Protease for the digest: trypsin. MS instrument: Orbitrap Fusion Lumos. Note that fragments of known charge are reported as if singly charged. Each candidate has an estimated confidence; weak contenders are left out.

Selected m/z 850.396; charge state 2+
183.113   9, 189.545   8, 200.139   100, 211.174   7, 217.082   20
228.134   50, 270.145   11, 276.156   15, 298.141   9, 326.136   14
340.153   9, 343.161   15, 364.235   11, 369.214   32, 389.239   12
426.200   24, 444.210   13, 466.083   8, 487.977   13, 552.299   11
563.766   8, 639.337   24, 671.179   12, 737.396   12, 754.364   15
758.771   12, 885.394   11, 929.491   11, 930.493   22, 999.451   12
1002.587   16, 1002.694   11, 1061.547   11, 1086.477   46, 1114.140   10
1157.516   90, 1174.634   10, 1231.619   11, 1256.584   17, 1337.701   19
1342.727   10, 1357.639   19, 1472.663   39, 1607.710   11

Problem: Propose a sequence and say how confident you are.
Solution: NIDTVASNMDSYLEK (confident, 99%)

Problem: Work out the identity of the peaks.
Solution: a2+ at 200.139, int DT at 217.082, b2+ at 228.134, y2+ at 276.156, b3-NH3+ at 326.136, b3+ at 343.161, y3+ at 389.239, b4-H2O+ at 426.200, b4+ at 444.210, y4+ at 552.299, y5+ at 639.337, y6+ at 754.364, y7+ at 885.394, y8+ at 999.451, y9+ at 1086.477, y10+ at 1157.516, y11+ at 1256.584, y12+ at 1357.639, y13+ at 1472.663

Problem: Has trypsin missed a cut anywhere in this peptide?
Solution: No, none.

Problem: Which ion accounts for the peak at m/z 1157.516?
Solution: m/z 1157.516 corresponds to y10+, i.e. the last 10 residues (ASNMDSYLEK), charge 1+.